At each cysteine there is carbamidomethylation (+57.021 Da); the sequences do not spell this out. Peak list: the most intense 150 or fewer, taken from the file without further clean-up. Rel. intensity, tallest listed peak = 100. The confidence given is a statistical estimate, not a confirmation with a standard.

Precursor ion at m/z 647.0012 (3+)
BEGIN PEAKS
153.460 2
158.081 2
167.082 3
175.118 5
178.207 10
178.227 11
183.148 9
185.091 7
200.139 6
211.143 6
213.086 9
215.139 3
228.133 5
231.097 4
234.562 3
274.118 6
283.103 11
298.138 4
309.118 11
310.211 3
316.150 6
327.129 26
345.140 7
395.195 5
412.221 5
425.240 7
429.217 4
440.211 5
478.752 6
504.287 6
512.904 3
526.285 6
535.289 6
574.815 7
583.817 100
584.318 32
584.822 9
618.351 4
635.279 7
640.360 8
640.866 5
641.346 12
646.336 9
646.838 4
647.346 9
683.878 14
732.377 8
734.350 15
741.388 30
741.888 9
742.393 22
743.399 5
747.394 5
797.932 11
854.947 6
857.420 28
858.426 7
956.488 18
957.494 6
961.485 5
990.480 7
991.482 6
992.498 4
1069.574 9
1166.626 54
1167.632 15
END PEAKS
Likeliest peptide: ETNLDSLPLVDTHSK[GG]R
P(correct): 99%
Runners-up: -
Modified residues: a diglycine remnant of ubiquitin on K15
Mass error: +0.6 ppm
Cleavages seen: 12 of 15
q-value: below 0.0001
Protein match: Vimentin (VIM, P08670)
Location: 425-440
Protein's organism: Homo sapiens
Order taken from the database: E1-T2, D11-T12, S14-K15
Matched peaks:
ion	m/z
y1	175.118
internal LP-CO	183.148
internal NL-CO	200.139
internal LP	211.143
b2-H2O	213.086
internal NL	228.133
b2	231.097
internal LDS-H2O	298.138
internal PLV	310.211
internal LDS	316.150
b3-H2O	327.129
b3	345.140
internal PLVD	425.240
y6++	429.217
b4-H2O	440.211
y7++	478.752
y3	504.287
y8-H2O++	526.285
y8++	535.289
y9-H2O++	574.815
y9++	583.817
y9++ isotope	584.318
y9++ 2nd isotope	584.822
y10++	640.360
y10++ isotope	640.866
y4	641.346
y11++	683.878
y12-H2O++	732.377
y12++	741.388
y12++ isotope	741.888
y13++	797.932
y14++	854.947
y6	857.420
y6 isotope	858.426
y7	956.488
y7 isotope	957.494
y8	1069.574
y9	1166.626
y9 isotope	1167.632

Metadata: Species sampled: Homo sapiens. Experimental condition: strain: HEK293T; material: cells; genotype: mysterin RING finger and ATPase mutant (H4014N/K2426A/K2775A) overexpression; extract: K-ε-GG ubiquitin remnant peptide enrichment. The enzyme used for digestion was trypsin. How were the spectra acquired? On Orbitrap Fusion Lumos, using HCD.